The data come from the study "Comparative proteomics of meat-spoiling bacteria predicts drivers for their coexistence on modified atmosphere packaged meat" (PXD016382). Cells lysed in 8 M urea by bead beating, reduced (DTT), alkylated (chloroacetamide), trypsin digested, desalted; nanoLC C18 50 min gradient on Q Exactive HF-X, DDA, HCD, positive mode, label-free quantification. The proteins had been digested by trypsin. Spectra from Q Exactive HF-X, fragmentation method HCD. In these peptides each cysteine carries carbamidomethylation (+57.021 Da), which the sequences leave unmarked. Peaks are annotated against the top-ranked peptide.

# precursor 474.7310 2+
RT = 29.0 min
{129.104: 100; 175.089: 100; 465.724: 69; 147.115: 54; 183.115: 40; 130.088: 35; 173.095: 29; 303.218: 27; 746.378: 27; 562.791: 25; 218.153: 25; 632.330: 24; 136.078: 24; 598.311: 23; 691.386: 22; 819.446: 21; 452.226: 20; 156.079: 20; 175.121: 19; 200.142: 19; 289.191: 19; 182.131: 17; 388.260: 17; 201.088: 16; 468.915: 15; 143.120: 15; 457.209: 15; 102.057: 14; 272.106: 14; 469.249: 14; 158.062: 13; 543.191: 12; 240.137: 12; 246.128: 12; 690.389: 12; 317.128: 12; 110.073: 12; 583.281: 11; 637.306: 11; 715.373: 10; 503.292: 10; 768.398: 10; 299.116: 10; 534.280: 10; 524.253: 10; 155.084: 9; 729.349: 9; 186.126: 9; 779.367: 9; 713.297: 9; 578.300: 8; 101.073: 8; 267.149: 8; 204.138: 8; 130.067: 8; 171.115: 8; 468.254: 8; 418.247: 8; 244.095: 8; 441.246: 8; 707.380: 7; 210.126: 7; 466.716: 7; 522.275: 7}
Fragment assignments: 147.115 -> y1 +K; 218.153 -> y2 +A; 289.191 -> y3 +A; 388.260 -> y4 +V; 503.292 -> y5 +D; 632.330 -> y6 +E; 746.378 -> y7 +N; 317.128 -> b2 +W[Oxidation]N; 129.104 -> y1-H2O; 130.088 -> y1-NH3; 200.142 -> y2-H2O; 729.349 -> y7-NH3; 299.116 -> b2-H2O; 543.191 -> b4-H2O; 713.297 -> b6-H2O; 175.089 -> a1; 465.724 -> prec-H2O++; 102.057 -> immonium E
Ranked matches: {"W[Oxidation]NEDVAAK": "90%"}
Mods: oxidation on W1 | Chemical formula: C41H61N11O15 | Monoisotopic mass: 947.4349 Da | Bond coverage: 7 of 7 | Taxon: Carnobacterium maltaromaticum